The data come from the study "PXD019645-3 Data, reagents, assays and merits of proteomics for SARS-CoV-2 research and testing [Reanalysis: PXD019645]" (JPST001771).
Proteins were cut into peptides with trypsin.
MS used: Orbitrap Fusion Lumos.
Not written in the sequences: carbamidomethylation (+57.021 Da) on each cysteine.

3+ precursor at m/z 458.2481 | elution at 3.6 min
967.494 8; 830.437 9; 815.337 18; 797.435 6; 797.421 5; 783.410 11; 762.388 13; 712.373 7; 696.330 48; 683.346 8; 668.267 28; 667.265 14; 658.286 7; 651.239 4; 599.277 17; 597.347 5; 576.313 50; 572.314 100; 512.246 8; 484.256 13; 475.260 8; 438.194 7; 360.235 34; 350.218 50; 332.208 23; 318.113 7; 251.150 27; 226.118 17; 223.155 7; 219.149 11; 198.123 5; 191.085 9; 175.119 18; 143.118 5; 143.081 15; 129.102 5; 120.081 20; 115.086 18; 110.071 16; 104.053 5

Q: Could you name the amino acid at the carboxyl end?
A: Residue: arginine (R).

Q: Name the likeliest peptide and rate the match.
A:
1) HLVPEPQPDGKR (0.99)

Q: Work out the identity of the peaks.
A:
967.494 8 none; 830.437 9 none; 815.337 18 none; 797.435 6 none; 797.421 5 y7; 783.410 11 b7-H2O; 762.388 13 none; 712.373 7 none; 696.330 48 none; 683.346 8 y6-NH3; 668.267 28 none; 667.265 14 none; 658.286 7 none; 651.239 4 none; 599.277 17 none; 597.347 5 none; 576.313 50 b5; 572.314 100 y5; 512.246 8 none; 484.256 13 none; 475.260 8 y4; 438.194 7 internal-PQPD; 360.235 34 y3; 350.218 50 b3; 332.208 23 b3-H2O; 318.113 7 none; 251.150 27 b2; 226.118 17 internal-PQ; 223.155 7 a2; 219.149 11 none; 198.123 5 internal-PQ-CO; 191.085 9 none; 175.119 18 y1; 143.118 5 none; 143.081 15 none; 129.102 5 none; 120.081 20 none; 115.086 18 none; 110.071 16 Imm-H; 104.053 5 none

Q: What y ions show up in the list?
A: y1, y3, y4, y5 and y7.